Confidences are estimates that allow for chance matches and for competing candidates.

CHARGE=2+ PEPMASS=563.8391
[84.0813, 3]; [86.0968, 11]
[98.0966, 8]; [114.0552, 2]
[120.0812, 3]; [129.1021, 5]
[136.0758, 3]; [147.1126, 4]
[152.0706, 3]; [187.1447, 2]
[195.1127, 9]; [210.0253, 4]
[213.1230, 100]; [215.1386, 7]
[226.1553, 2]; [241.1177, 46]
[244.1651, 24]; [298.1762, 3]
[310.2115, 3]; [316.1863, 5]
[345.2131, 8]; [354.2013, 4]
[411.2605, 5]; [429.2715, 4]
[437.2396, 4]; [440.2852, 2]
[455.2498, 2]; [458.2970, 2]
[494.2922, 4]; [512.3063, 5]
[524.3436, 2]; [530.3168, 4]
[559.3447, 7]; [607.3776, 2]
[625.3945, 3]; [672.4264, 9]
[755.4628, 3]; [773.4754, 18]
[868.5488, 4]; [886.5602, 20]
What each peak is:
* 84.0813 = K-NH3 immonium
* 129.1021 = y1-H2O
* 147.1126 = y1
* 226.1553 = b2
* 244.1651 = y2
* 755.4628 = y7-H2O
* 773.4754 = y7
Assignment: KPQKSSARPK
Conf.: 0.90
Next best: none in contention
Mods: none
Molecular formula: C48H87N17O14
Calculated monoisotopic mass: 1125.6618 Da
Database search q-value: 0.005
Source protein: Myosin heavy chain-like protein (At1g32010, Q9C6W8)
Precursor neutral mass: 1125.664 Da
Residues whose order the peaks leave open: K1-P2, K4-R8

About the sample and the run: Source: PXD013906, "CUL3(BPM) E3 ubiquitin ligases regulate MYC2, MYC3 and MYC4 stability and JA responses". Source species: Arabidopsis thaliana. The sample: material: seedlings; genotype: 35S:GFP-BPM6 overexpression; extract: co-immunoprecipitation. Peptides were generated by digestion with trypsin. What were the spectra measured on? Q Exactive.